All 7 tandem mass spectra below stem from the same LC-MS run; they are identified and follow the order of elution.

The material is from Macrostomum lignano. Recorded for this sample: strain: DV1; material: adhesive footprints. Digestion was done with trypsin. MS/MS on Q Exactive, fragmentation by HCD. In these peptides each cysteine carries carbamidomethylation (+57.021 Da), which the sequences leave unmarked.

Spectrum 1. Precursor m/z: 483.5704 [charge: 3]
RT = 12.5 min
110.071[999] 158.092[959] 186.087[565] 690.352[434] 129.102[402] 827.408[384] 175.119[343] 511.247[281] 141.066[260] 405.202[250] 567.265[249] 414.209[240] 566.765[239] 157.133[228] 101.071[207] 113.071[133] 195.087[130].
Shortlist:
* NAIEGHHTQATNR	90%
Peak labels: y1 (175.119), y6 (690.352), y7 (827.408), y7²⁺ (414.209), y9²⁺ (511.247), b2 (186.087), y7-H2O²⁺ (405.202), y10-H2O²⁺ (566.765), a2 (158.092), int(GH) (195.087), imm. Q (101.071), imm. H (110.071), y10-H2O²⁺ 13C (567.265)

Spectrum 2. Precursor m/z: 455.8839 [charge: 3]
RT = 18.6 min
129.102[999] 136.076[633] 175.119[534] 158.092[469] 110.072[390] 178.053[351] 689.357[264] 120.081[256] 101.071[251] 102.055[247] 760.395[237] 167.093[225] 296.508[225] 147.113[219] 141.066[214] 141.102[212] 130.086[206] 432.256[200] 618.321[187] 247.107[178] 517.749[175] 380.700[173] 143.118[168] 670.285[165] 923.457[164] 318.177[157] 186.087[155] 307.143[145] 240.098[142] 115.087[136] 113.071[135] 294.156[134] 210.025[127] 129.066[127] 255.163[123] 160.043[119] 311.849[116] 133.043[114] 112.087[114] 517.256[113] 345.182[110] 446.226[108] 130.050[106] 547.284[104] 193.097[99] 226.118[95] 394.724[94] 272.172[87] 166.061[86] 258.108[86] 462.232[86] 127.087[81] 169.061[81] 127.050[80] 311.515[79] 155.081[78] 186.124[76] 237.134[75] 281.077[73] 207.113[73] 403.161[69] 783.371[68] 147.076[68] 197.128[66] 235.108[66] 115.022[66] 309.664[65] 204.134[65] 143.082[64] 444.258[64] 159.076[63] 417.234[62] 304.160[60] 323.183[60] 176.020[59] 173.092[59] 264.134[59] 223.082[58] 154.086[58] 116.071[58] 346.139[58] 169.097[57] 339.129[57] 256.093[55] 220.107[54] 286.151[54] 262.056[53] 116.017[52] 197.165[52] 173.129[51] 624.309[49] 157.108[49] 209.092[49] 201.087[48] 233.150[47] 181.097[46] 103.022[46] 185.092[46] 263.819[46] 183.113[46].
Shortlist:
* NAEQYAAADKER	99%
Peak labels: y1 (175.119), y2 (304.160), y3 (432.256), y4 (547.284), y5 (618.321), y5²⁺ (309.664), y6 (689.357), y6²⁺ (345.182), y7 (760.395), y7²⁺ (380.700), y8 (923.457), y8²⁺ (462.232), b2 (186.087), y1-H2O (157.108), y2-H2O (286.151), y9-H2O²⁺ (517.256), y9-NH3²⁺ (517.749), b2-NH3 (169.061), a2 (158.092), int(AAD) (258.108), imm. Q (101.071), imm. E (102.055), imm. R-NH3 (112.087), imm. Y (136.076)

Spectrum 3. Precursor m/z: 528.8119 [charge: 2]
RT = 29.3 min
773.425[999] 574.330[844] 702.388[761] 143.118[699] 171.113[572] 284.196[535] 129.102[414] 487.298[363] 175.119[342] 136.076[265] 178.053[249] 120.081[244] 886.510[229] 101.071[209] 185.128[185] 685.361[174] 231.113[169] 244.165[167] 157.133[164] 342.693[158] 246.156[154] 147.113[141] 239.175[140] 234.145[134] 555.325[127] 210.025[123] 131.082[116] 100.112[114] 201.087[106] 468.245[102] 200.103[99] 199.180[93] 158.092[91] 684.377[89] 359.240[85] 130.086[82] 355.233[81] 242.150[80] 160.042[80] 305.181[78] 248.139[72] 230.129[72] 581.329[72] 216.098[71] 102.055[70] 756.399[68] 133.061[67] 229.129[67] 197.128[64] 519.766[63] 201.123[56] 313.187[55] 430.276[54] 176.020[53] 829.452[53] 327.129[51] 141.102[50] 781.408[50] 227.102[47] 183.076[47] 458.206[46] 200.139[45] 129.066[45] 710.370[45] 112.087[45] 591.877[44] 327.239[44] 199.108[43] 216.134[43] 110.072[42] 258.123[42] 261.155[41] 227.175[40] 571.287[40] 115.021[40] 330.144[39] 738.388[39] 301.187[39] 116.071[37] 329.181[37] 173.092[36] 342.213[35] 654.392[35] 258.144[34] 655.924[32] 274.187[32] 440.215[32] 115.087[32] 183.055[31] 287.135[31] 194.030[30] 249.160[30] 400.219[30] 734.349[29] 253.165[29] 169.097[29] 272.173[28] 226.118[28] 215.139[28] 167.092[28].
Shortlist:
* GLLAQSGAIAR	99%
Peak labels: y1 (175.119), y2 (246.156), y3 (359.240), y4 (430.276), y5 (487.298), y6 (574.330), y7 (702.388), y8 (773.425), y9 (886.510), b2 (171.113), b3 (284.196), b4 (355.233), y1-NH3 (158.092), y2-NH3 (229.129), y3-NH3 (342.213), y7-H2O (684.377), y7-NH3 (685.361), y7-H2O²⁺ (342.693), y8-NH3 (756.399), a2 (143.118), a4 (327.239), int(GA) (129.066), int(LA-CO) (157.133), int(LA) (185.128), int(LL-CO) (199.180), int(AQ) (200.103), int(QS) (216.098), int(LL) (227.175), int(GAI) (242.150), int(AQS) (287.135), int(LAQ) (313.187), int(SGAI) (329.181), int(LAQS) (400.219), imm. Q (101.071), imm. R-NH3 (112.087)

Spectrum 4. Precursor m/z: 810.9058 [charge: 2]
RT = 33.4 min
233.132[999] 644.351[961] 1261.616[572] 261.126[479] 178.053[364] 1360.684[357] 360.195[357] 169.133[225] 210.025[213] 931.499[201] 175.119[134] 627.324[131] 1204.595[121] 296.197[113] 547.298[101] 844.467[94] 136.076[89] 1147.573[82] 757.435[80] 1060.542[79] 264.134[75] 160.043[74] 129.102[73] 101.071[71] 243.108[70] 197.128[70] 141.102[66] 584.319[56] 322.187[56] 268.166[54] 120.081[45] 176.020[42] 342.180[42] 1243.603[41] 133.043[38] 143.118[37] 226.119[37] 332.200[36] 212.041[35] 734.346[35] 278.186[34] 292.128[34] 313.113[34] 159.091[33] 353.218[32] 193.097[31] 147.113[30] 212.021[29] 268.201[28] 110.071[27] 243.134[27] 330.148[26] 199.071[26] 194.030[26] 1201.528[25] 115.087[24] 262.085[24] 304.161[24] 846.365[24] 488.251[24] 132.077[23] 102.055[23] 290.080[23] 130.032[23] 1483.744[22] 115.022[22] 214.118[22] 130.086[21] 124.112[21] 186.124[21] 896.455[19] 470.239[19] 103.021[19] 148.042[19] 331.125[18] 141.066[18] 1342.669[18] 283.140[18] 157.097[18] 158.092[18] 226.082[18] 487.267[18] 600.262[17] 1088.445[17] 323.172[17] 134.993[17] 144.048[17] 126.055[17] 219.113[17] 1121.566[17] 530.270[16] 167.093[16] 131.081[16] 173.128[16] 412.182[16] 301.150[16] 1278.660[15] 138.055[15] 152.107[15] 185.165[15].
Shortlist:
* M(+15.99)IVGGSESSLPPQFR	99%
Peak labels: y1 (175.119), y2 (322.187), y4 (547.298), y5 (644.351), y6 (757.435), y7 (844.467), y8 (931.499), y9 (1060.542), y10 (1147.573), y11 (1204.595), y12 (1261.616), y13 (1360.684), b2 (261.126), b3 (360.195), y1-NH3 (158.092), y4-NH3 (530.270), y5-NH3 (627.324), y12-H2O (1243.603), y13-H2O (1342.669), b2-CH4SO (197.128), b3-CH4SO (296.197), b3-H2O (342.180), b4-CH4SO (353.218), b9-H2O (846.365), a2 (233.132), a3 (332.200), int(VG-CO) (129.102), int(VG) (157.097), int(VGG) (214.118), int(PQ) (226.119), int(VGGS) (301.150), int(PPQ) (323.172), int(GGSE) (331.125), int(PPQF) (470.239), imm. Q (101.071), imm. E (102.055), imm. F (120.081)

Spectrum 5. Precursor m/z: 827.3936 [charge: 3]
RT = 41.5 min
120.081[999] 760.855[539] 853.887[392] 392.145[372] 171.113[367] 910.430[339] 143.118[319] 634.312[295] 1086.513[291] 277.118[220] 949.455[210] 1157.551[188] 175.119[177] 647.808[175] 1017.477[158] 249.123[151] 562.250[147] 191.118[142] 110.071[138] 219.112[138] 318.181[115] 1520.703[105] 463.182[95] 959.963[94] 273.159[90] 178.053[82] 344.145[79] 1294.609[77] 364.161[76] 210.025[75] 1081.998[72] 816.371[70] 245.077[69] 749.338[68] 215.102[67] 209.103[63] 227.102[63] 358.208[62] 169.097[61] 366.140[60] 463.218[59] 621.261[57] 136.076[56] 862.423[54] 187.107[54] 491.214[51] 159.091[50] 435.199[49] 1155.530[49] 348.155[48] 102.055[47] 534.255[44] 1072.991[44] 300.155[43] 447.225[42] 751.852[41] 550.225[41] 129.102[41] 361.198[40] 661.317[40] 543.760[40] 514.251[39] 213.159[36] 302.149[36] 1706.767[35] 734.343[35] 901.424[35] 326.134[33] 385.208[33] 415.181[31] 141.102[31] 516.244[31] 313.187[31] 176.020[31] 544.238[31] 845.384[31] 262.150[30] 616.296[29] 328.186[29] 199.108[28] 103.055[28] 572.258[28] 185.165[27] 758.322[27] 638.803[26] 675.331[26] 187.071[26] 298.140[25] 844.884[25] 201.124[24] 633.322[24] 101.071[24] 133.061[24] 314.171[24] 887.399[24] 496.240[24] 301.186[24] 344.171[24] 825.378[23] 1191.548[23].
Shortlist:
* VAFEDVLGEPEHAHSIDCLWR	99%
Peak labels: y1 (175.119), y2 (361.198), y4 (634.312), y5 (749.338), y6 (862.423), y7 (949.455), y8 (1086.513), y8²⁺ (543.760), y9 (1157.551), y10 (1294.609), y10²⁺ (647.808), y12 (1520.703), y12²⁺ (760.855), y13²⁺ (825.378), y14 (1706.767), y14²⁺ (853.887), y15²⁺ (910.430), y16²⁺ (959.963), y17²⁺ (1017.477), y18²⁺ (1081.998), y19²⁺ (1155.530), b2 (171.113), b3 (318.181), b4 (447.225), b5 (562.250), b6 (661.317), y2-NH3 (344.171), y10-H2O²⁺ (638.803), y12-H2O²⁺ (751.852), y13-H2O²⁺ (816.371), y14-H2O²⁺ (844.884), y15-H2O²⁺ (901.424), y18-H2O²⁺ (1072.991), b5-H2O (544.238), a2 (143.118), a5 (534.255), a6 (633.322), int(VL-CO) (185.165), int(GE) (187.071), int(DV-CO) (187.107), int(AF-CO) (191.118), int(EP-CO) (199.108), int(SI) (201.124), int(HA) (209.103), int(VL) (213.159), int(DV) (215.102), int(AF) (219.112), int(EP) (227.102), int(ED) (245.077), int(FE-CO) (249.123), int(FE) (277.118), int(LGE) (300.155), int(EDV-H2O) (326.134), int(DVL) (328.186), int(EDV) (344.145), int(AFE) (348.155), int(PEH) (364.161), int(DVLG) (385.208), int(FED) (392.145), int(PEHA) (435.199), int(AFED) (463.182), int(FEDV) (491.214), int(PEHAH) (572.258), imm. E (102.055), imm. H (110.071), imm. F (120.081), imm. W (159.091), y14-H2O²⁺ 13C (845.384)

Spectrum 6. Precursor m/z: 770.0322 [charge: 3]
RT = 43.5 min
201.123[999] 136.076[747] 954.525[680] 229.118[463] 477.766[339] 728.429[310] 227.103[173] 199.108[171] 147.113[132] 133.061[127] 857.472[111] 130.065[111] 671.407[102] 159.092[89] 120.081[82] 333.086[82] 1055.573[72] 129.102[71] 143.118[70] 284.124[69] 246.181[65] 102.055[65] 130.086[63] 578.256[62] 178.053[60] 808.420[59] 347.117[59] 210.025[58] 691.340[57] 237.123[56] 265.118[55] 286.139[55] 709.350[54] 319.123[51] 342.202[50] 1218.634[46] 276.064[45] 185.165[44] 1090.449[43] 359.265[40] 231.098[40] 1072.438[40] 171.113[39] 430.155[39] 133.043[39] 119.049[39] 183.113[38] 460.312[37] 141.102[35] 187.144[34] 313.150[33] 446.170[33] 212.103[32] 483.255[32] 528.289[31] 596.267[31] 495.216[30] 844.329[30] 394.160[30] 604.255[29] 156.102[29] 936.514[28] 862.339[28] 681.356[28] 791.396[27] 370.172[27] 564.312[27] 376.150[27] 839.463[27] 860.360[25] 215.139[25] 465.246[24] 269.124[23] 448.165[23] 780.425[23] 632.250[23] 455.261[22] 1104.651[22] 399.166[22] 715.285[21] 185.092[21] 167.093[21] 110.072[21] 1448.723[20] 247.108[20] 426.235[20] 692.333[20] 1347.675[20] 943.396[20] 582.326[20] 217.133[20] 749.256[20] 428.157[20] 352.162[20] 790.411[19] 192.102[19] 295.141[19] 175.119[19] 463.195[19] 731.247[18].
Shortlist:
* DILGDCWTEYTPEGPNTLVK	99%
Peak labels: y1 (147.113), y2 (246.181), y3 (359.265), y4 (460.312), y6 (671.407), y7 (728.429), y8 (857.472), y9 (954.525), y9²⁺ (477.766), y10 (1055.573), y10²⁺ (528.289), y11 (1218.634), y12 (1347.675), y13 (1448.723), b2 (229.118), b3 (342.202), b7 (860.360), b9 (1090.449), y1-H2O (129.102), y1-NH3 (130.086), y8-H2O (839.463), y9-H2O (936.514), b8-H2O (943.396), b9-H2O (1072.438), a2 (201.123), int(LG-CO) (143.118), int(LG) (171.113), int(TL-CO) (187.144), int(TP) (199.108), int(PN) (212.103), int(TL) (215.139), int(PE) (227.103), int(TE) (231.098), int(YT-CO) (237.123), int(YT-H2O) (247.108), int(YT) (265.118), int(GPN) (269.124), int(DC) (276.064), int(PEG) (284.124), int(LGD) (286.139), int(PNT-H2O) (295.141), int(PNT) (313.150), int(CW-CO) (319.123), int(GDC) (333.086), int(CW) (347.117), int(GPNT) (370.172), int(TEY-H2O) (376.150), int(TEY) (394.160), int(PNTL) (426.235), int(CWT-H2O) (430.155), int(LGDC) (446.170), int(CWT) (448.165), int(PEGPN) (495.216), int(PEGPNT) (596.267), imm. E (102.055), imm. C(cam) (133.043), imm. Y (136.076), imm. W (159.092)

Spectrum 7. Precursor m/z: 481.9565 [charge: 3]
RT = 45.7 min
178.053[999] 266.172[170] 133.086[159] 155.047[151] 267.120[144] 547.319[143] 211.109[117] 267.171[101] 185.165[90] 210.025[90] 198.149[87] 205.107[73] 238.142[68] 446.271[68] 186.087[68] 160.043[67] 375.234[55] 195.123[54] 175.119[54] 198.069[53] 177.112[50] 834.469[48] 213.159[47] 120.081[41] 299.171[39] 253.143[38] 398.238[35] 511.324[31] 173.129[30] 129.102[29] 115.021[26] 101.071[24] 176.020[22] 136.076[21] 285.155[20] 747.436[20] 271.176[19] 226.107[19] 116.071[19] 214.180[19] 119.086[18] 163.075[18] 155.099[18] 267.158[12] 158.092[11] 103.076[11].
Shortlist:
* LVGQIVSSITASLR	99%
Peak labels: y1 (175.119), y3 (375.234), y4 (446.271), y5 (547.319), y7 (747.436), y8 (834.469), b2 (213.159), b4 (398.238), b5 (511.324), y1-NH3 (158.092), y2-NH3 (271.176), a2 (185.165), imm. Q (101.071)